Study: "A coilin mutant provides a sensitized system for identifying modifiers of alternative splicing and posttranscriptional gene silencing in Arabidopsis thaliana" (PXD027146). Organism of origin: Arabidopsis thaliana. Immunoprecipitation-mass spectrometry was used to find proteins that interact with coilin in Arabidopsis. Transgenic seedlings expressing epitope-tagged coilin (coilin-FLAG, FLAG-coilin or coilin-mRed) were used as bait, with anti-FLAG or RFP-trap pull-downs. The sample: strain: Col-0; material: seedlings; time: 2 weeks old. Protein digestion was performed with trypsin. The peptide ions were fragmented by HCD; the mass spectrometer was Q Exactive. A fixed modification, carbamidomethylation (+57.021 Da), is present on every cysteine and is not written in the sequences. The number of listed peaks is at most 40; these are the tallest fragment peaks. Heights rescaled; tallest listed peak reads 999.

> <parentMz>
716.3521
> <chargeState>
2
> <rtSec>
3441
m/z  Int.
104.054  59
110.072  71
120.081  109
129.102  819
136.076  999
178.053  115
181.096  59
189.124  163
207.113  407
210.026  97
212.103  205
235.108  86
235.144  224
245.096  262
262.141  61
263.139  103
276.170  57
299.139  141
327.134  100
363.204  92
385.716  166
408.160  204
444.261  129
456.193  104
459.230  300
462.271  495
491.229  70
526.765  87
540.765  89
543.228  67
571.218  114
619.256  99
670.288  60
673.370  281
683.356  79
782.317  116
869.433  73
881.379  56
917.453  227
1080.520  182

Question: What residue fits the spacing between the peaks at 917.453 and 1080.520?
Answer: Between the peaks lies a gap of 163.067, matching tyrosine (Y), for which the residue mass is 163.063.

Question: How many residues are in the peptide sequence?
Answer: 12 residues.

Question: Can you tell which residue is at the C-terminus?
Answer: That is alanine (A).

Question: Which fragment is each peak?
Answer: 189.12 y2 | 235.11 b2 | 363.20 b3 | 462.27 b4 | 673.37 b6 | 385.72 b7^2 | 917.45 b8 | 459.23 b8^2 | 1080.52 b9 | 540.77 b9^2 | 444.26 b4-H2O | 207.11 a2 | 212.10 int(PN) | 235.14 int(YV-CO) | 245.10 int(PM[+15.9949]) | 263.14 int(YV) | 276.17 int(FK) | 299.14 int(YY-CO) | 327.13 int(YY) | 408.16 int(PM[+15.9949]Y) | 456.19 int(PNPM[+15.9949]) | 619.26 int(PNPM[+15.9949]Y) | 670.29 int(PM[+15.9949]YYV) | 782.32 int(PNPM[+15.9949]YY) | 104.05 M immonium | 120.08 F immonium | 136.08 Y immonium

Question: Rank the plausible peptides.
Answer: SFKVPNPM[+15.9949]YYVA
Match confidence: firm, 99%

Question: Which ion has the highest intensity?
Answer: At m/z 136.076: Y immonium, corresponding to the immonium ion of tyrosine.

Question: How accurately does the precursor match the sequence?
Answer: The error is -0.5 ppm relative to the theoretical m/z of 716.3525.